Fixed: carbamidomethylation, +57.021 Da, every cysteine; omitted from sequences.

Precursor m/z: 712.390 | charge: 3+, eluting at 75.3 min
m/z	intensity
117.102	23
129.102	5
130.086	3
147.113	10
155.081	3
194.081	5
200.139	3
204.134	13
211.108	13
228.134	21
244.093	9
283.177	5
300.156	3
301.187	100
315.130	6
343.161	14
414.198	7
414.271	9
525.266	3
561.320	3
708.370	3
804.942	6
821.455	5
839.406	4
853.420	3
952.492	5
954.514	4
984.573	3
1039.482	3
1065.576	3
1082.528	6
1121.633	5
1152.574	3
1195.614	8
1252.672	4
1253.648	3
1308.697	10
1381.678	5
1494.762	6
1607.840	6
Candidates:
- VQDAIGSVLMHDLTQIIPGK, 99%
Mods: none; Theoretical neutral mass: 2134.1456 Da; Explained intensity: 71%; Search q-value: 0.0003; Neutral mass: 2134.148 Da
Peaks accounted for:
mz,ion
129.10,y1-18
130.09,y1-17
147.11,y1
155.08,internal PG
200.14,a2
204.13,y2
211.11,b2-17
228.13,b2
244.09,internal QD
283.18,y3-18
300.16,internal DAI
301.19,y3
315.13,internal QDA
343.16,b3
414.20,b4
414.27,y4
561.32,y10(2+)
804.94,y15(2+)
954.51,y18(2+)
984.57,y9
1121.63,y10
1252.67,y11

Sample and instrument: The digestion used trypsin. The fragmentation method was HCD, and the measurements were made on Orbitrap Exploris 480.